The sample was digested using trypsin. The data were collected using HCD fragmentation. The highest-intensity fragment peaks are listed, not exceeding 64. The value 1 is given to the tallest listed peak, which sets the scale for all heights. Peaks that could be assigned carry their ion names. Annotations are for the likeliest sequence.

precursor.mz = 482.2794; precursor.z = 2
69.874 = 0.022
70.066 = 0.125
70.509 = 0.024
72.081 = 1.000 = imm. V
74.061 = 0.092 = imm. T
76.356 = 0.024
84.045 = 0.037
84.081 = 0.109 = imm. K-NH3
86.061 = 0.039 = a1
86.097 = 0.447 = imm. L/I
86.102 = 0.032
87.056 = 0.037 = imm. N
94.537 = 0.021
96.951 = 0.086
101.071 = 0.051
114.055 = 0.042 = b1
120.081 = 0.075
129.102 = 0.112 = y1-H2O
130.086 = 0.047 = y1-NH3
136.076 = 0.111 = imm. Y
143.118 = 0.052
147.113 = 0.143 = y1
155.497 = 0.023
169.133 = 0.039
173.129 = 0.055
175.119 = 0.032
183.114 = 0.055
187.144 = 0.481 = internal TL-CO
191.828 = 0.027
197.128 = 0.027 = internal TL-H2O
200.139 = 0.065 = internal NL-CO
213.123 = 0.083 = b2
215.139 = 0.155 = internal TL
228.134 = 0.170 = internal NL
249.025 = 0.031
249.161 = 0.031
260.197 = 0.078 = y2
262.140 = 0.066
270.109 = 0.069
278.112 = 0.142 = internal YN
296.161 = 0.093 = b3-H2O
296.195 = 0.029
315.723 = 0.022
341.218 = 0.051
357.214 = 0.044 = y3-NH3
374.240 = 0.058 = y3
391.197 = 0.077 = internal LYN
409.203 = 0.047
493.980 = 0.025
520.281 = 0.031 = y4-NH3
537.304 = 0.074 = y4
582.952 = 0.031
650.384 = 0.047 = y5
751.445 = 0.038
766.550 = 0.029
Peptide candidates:
1) (ac)-AVTLYNLK, very high, 99%
Modifications: acetylation on the N-terminus; Monoisotopic mass: 962.5437 Da; Backbone bonds with an ion: 7 of 7; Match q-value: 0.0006; Order taken from the database: none